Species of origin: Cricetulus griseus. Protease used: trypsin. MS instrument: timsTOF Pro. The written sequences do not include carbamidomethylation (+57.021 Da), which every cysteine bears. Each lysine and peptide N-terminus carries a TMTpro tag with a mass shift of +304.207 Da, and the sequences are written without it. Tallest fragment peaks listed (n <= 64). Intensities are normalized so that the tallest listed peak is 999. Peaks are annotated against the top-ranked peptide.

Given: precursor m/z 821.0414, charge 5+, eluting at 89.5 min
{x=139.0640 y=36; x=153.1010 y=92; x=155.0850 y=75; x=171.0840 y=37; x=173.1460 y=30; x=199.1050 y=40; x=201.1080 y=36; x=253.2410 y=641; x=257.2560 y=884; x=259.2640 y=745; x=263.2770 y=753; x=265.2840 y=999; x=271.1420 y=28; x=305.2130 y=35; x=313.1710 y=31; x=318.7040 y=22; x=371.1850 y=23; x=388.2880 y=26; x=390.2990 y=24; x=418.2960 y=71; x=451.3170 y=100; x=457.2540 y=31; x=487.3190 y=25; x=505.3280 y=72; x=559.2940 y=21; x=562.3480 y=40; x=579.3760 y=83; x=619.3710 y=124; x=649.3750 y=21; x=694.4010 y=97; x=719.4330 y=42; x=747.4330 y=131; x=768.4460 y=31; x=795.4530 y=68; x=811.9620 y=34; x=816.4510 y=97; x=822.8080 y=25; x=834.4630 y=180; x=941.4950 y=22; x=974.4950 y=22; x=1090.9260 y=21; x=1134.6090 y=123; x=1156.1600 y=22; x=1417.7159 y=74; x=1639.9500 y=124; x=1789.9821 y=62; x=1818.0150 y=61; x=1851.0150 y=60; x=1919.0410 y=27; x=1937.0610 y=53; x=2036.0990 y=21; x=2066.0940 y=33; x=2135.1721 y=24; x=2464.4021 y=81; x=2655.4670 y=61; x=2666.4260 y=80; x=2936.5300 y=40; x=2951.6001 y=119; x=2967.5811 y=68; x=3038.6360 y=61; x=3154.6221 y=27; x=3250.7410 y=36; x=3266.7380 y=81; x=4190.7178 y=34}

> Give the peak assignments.
451.32 [y1], 579.38 [y2], 694.40 [y3], 795.45 [y4], 1134.61 [y8], 1417.72 [y11], 2066.09 [y14], 418.30 [b1], 505.33 [b2], 619.37 [b3], 747.43 [b4], 834.46 [b5], 2036.10 [b13], 2967.58 [b19], 562.35 [y2-NH3], 559.29 [y8-NH3++], 3250.74 [y22-NH3], 487.32 [b2-H2O], 816.45 [b5-H2O], 1789.98 [b11-H2O], 1919.04 [b12-H2O], 2666.43 [b16-H2O], 390.30 [a1], 719.43 [a4], 305.21 [cleaved tag]

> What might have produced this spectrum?
LSNQSPMSPEKEVESKPGEPGGQTDQK (confidence 99%)

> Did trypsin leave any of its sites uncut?
The chain stayed uncut after K11, which makes 1.

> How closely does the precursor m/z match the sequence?
The calculated value is m/z 821.0441, and the resulting error is -3.3 ppm.

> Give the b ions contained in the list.
b1, b2, b3, b4, b5, b13 and b19.